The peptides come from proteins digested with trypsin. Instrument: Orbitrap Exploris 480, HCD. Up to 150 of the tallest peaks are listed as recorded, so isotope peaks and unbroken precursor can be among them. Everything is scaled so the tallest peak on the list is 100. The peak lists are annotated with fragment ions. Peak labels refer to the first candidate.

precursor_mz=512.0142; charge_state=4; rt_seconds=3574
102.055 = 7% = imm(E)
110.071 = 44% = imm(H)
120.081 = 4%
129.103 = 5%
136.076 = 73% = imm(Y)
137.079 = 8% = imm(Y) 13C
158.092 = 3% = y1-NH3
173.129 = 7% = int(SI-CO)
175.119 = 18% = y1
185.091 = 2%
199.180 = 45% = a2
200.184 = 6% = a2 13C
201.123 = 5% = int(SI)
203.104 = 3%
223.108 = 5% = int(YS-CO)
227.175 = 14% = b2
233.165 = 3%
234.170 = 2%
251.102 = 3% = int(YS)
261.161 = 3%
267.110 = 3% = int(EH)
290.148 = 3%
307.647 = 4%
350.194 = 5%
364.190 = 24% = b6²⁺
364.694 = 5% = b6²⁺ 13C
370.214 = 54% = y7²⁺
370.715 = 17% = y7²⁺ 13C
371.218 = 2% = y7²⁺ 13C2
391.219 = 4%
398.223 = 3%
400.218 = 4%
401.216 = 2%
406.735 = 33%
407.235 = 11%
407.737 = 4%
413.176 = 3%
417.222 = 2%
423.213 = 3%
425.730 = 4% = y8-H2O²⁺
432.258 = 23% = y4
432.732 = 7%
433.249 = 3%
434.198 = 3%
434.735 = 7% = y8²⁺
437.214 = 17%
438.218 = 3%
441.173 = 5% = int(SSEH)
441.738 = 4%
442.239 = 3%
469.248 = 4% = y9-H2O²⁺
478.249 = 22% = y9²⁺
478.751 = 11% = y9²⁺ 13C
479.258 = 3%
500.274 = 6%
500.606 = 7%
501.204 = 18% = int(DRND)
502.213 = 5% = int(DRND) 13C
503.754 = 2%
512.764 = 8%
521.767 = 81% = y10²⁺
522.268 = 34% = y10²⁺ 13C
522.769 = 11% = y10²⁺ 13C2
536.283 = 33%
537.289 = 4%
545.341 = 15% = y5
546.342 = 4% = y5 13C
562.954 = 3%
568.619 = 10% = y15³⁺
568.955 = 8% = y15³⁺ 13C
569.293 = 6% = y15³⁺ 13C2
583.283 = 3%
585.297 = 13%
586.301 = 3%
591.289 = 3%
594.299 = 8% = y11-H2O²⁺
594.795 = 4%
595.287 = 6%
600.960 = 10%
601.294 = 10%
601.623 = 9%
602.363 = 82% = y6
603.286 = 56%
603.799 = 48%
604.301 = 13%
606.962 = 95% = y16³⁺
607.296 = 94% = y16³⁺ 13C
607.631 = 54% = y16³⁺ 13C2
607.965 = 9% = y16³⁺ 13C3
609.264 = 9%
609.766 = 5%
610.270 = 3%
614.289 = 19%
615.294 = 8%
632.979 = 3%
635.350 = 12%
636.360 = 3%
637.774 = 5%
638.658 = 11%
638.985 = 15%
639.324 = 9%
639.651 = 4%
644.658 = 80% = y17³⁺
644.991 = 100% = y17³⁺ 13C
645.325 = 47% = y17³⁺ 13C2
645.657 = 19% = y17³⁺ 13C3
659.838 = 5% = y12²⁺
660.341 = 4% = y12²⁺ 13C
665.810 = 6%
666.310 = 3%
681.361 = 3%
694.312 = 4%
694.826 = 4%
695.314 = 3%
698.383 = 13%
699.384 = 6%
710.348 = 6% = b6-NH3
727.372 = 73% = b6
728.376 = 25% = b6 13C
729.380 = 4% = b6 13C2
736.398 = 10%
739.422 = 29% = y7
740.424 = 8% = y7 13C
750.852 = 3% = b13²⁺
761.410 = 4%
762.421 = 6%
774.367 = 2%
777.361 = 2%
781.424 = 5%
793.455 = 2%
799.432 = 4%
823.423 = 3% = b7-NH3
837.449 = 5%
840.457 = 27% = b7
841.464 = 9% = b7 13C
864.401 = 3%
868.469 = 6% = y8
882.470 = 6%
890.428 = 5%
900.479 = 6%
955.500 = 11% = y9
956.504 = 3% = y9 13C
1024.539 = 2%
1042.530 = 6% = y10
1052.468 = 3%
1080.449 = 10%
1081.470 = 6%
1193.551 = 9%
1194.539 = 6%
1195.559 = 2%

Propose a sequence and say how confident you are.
{"LLDRNDLYSSEHGIGSIR": "almost certain, 99%"}
Probably mixed in: KAQEAGITTVVFDR (3+, m/z 512.28): y2 290.148, y3 437.214, y4 536.283, b6 585.297, y5 635.350, b7 698.383, y6 736.398, b8 799.432, y7 837.449, b9 900.479